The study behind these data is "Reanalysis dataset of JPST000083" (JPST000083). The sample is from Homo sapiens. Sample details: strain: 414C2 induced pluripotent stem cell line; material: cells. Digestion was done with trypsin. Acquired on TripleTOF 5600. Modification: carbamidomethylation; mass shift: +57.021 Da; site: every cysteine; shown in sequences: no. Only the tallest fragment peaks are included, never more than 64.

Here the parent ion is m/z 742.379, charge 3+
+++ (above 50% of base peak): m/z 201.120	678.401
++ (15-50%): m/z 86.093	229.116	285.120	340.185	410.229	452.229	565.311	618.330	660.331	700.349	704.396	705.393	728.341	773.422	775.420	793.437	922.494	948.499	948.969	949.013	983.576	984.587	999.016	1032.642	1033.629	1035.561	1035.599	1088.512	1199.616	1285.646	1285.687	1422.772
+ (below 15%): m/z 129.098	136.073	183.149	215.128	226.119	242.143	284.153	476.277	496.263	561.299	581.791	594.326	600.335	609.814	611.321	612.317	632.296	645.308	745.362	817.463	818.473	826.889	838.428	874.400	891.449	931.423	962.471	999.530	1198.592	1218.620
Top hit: DITPQTFHSYLEDIINYR
Estimated confidence: highly likely, 90%
Modified residues: none | Chemical formula: C101H149N25O32 | Monoisotopic mass: 2224.0800 Da | Intensity explained: 25% | Cleavages seen: 7 of 17 | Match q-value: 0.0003 | Organism: Homo sapiens | Measured neutral mass: 2224.115 Da | Order not fixed by the main ion series: D1-I2, T3-H8, L11-D13, N16-R18
Fragment matches:
* 136.07 = immonium Y
* 201.12 = a2
* 229.12 = b2
* 452.23 = y3
* 565.31 = y4
* 678.40 = y5
* 775.42 = y6-H2O
* 1035.56 = y8
* 1198.59 = y9
* 1285.65 = y10